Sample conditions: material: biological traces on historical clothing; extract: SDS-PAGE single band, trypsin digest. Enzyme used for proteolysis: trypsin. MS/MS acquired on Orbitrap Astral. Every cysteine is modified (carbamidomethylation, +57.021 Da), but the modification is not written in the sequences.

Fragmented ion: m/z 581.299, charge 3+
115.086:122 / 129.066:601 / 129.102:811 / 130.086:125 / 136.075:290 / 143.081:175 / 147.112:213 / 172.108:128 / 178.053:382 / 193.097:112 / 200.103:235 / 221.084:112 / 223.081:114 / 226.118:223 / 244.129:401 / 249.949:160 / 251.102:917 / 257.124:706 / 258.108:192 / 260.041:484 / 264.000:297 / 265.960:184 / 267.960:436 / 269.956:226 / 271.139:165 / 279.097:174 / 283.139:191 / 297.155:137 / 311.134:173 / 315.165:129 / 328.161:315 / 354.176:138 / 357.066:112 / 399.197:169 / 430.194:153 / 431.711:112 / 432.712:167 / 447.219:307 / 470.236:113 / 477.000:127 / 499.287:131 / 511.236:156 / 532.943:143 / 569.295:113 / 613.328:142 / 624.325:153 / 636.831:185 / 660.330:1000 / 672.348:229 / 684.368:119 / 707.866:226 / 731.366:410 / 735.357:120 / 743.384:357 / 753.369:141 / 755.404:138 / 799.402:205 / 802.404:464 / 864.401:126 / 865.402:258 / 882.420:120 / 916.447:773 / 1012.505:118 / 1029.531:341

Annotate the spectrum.
y_1 +K (147.112) | y_4 +NGE (447.219) | y_7 +GGV (660.330) | y_8 +A (731.366) | y_9 +A (802.404) | y_10 +N (916.447) | y_11 +I (1029.531) | y_13^2+ +DK (636.831) | y_14^2+ +A (672.348) | y_15^2+ +A (707.866) | y_16^2+ +A (743.384) | b_2 +GA (129.066) | b_3 +Q (257.124) | b_4 +A (328.161) | b_5 +A (399.197) | b_6 +A (470.236) | y_1-18 (129.102) | y_1-17 (130.086) | y_3-18 (315.165) | y_4-17 (430.194) | y_11-17 (1012.505) | b_4-17 (311.134) | internal AA-28 (115.086) | internal AA (143.081) | internal AQ-28 (172.108) | internal AQ (200.103) | internal DK (244.129) | internal AAD (258.108) | internal AQA (271.139)

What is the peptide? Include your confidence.
GAQAAADKINAAGGVNGEK
Estimated confidence: 0.99
Runners-up: none close

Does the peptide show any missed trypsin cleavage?
After K8; 1 in total.

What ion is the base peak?
At m/z 660.330: y_7, corresponding to the last 7 residues (GGVNGEK), charge 1+.

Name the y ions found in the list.
y1, y4, y7, y8, y9, y10, y11, y13, y14, y15 and y16.

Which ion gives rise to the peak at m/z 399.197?
The identity of the m/z 399.197 peak is b_5: the first 5 residues (GAQAA), charge 1+.